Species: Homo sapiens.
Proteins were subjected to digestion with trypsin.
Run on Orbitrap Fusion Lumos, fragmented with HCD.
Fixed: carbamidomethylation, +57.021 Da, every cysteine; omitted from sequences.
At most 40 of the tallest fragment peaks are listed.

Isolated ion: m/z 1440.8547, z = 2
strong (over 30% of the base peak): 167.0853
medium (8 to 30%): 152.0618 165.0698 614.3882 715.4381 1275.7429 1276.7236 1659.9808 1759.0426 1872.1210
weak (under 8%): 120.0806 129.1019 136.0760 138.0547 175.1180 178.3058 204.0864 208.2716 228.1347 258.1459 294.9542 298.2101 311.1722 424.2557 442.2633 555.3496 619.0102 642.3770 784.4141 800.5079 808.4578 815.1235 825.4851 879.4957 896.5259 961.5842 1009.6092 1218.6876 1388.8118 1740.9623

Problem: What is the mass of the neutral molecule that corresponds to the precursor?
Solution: 2879.695 Da, where the mass equals 2 times (m/z − 1.00728).

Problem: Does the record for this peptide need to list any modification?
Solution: Modifications to report: none.

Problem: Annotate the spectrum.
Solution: y6 614.3882 | y7 715.4381 | y9 961.5842 | y12 1218.6876 | y13 1275.7429 | y14 1388.8118 | y17 1659.9808 | y18 1759.0426 | y19 1872.1210 | b2 228.1347 | b4 442.2633 | b5 555.3496 | b8 825.4851 | b9 896.5259 | b10 1009.6092 | y1-H2O 129.1019 | b3-H2O 311.1722 | b4-H2O 424.2557 | b8-NH3 808.4578 | b9-NH3 879.4957 | int. VGT 258.1459 | immonium F 120.0806

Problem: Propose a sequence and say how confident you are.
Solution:
1) NITLLNGVAIIVGTIIGSGIFVTPTGVLK, probability 99%

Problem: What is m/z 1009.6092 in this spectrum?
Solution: The identity of the m/z 1009.6092 peak is b10: the first 10 residues (NITLLNGVAI), charge 1+.

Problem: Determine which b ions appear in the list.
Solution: b2, b4, b5, b8, b9 and b10.